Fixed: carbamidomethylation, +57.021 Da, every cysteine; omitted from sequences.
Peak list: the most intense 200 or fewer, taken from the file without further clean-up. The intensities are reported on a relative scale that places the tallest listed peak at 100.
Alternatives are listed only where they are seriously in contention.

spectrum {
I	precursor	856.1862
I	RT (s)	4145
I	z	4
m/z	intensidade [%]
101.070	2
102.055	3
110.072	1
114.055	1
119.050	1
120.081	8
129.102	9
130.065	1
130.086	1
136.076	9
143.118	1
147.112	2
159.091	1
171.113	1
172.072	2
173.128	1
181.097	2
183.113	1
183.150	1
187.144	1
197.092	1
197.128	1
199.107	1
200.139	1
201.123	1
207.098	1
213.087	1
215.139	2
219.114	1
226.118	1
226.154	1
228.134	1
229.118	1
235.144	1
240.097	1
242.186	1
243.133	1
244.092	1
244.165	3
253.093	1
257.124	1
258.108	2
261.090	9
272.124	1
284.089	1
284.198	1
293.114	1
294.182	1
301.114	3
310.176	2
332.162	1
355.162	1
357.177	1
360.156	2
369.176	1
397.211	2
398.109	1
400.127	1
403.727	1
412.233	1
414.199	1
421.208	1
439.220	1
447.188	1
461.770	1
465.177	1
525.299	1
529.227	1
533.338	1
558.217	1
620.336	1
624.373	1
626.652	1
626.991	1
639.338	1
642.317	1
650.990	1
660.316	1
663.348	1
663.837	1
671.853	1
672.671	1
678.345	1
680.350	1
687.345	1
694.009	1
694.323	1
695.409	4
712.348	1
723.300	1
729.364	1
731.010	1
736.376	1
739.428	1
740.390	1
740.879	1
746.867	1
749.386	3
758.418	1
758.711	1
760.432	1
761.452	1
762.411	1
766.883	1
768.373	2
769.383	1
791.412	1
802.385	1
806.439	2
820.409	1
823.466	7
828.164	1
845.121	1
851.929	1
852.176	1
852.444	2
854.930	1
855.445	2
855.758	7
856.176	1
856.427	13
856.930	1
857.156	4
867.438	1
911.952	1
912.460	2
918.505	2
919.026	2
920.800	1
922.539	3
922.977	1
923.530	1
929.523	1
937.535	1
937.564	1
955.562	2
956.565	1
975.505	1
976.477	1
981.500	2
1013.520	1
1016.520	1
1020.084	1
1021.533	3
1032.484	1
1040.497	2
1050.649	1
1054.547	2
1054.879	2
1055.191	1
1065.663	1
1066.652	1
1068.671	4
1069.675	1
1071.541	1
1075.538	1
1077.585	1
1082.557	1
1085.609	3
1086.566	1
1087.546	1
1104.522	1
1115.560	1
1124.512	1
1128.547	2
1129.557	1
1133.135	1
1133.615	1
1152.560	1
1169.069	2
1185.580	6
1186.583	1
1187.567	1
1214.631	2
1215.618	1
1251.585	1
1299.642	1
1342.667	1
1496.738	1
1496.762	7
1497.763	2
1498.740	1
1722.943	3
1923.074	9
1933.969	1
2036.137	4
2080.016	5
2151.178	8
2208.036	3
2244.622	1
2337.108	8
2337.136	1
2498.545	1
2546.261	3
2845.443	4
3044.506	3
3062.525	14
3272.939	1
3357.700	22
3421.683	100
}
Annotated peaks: 147.112 y1, 310.176 y2, 397.211 y3, 199.107 y3(2+), 525.299 y4, 624.373 y5, 695.409 y6, 823.466 y7, 412.233 y7(2+), 922.539 y8, 461.770 y8(2+), 1085.609 y9, 1214.631 y10, 671.853 y11(2+), 736.376 y12(2+), 3062.525 y25, 1021.533 y25(3+), 1054.547 y26(3+), 114.055 b1, 261.090 b2, 360.156 b3, 447.188 b4, 723.300 b6, 911.952 b15(2+), 650.990 b16(3+), 2080.016 b17, 1040.497 b17(2+), 694.009 b17(3+), 2208.036 b18, 1104.522 b18(2+), 2337.108 b19, 1169.069 b19(2+), 129.102 y1-H2O, 130.086 y1-NH3, 806.439 y7-NH3, 403.727 y7-NH3(2+), 663.348 y11-NH3(2+), 791.412 y13-H2O(2+), 3044.506 y25-H2O, 197.092 b2-CH4SO, 558.217 b5-H2O, 1933.969 b16-NH3, 332.162 a3, 851.929 parent-NH3(4+), 856.176 parent(4+), 3421.683 parent, 357.177 internal LEN, 101.070 immonium Q, 102.055 immonium E, 120.081 immonium F, 136.076 immonium Y, 852.176 parent-NH3(4+)+i, 1054.879 y26(3+)+i
Proposed peptide: (+42.01)-AM(+15.99)VSEFLKQARFLENQEQEYVQAVKSYK
Conf.: strong, 90%
Modified residues: acetylation on the N-terminus and oxidation on M2 | Chemical formula: C153H237N39O48S | Calculated monoisotopic mass: 3420.7024 Da | Precursor error: +3.9 ppm | Bonds covered: 18 of 27 | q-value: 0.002 | Source protein: Annexin A1 (Anxa1, P10107) | Location: 2-29 | Measured neutral mass: 3420.716 Da | Residues the ladder does not order: E5-F6, L7-N15
Another precursor seems to contribute: LKLGEIVTTIPTIGFNVETVEYK (3+, m/z 855.48): 242.186 b2, 439.220 y3, 639.338 y5, 768.373 y6, 1068.671 b10, 1185.580 y10, 1496.762 y13

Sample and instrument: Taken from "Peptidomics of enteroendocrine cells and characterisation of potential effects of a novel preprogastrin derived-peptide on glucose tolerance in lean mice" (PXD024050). Sampled organism(s): Mus musculus. The protease used was trypsin. Mass spectrometer: Q Exactive.